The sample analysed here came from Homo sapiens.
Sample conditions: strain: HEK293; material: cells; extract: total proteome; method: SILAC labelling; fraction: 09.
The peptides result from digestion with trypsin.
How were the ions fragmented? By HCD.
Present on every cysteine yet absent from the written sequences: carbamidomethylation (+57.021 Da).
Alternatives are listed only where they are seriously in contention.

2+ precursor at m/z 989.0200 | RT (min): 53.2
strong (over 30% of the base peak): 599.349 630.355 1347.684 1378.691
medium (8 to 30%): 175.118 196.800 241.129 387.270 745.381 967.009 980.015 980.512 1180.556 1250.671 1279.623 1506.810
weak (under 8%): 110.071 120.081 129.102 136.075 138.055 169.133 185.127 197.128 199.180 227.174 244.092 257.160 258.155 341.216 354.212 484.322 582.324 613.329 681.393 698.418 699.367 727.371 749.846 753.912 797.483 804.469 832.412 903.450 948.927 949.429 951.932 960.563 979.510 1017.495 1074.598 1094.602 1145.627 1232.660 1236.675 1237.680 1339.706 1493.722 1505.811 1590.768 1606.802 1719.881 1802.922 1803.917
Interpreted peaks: y1 +R 175.118, y3 +LV 387.270, y5 +NE 630.355, y6 +N(deam) 745.381, y7 +S 832.412, y8 +A 903.450, y9 +N 1017.495, y10 +Y 1180.556, y11 +V 1279.623, y12 +V 1378.691, y13 +D 1493.722, y14 +I 1606.802, y15 +I 1719.881, b2 +TR 258.155, b4 +II 484.322, b5 +D 599.349, b6 +V 698.418, b7 +V 797.483, b9 +YN 1074.598, b10 +A 1145.627, b11 +S 1232.660, b12 +N(deam) 1347.684, b14 +NE 1590.768, b16 +LV 1802.922, y2-NH3 257.160, y5-NH3 613.329, y6-H2O 727.371, b2-NH3 241.129, b3-NH3 354.212, b5-NH3 582.324, b6-NH3 681.393, precursor-H2O^2 980.015, precursor-NH3^2 980.512, internal II-CO 199.180, internal II 227.174, internal NE 244.092, Imm-Y 136.075, b16 iso1 1803.917
Putative peptide: TRIIDVVYNASN(deam)NELVR - 99%
Modifications: deamidation on N12 | Formula: C85H141N25O29 | Calculated mass: 1976.0327 Da | Precursor error: -3.7 ppm | Intensity explained: 78% | From protein: Small ribosomal subunit protein eS8 (RPS8, P62241) | Protein positions: 76-92 | Protein's organism: Homo sapiens | Order taken from the database: T1-R2, N13-E14, L15-V16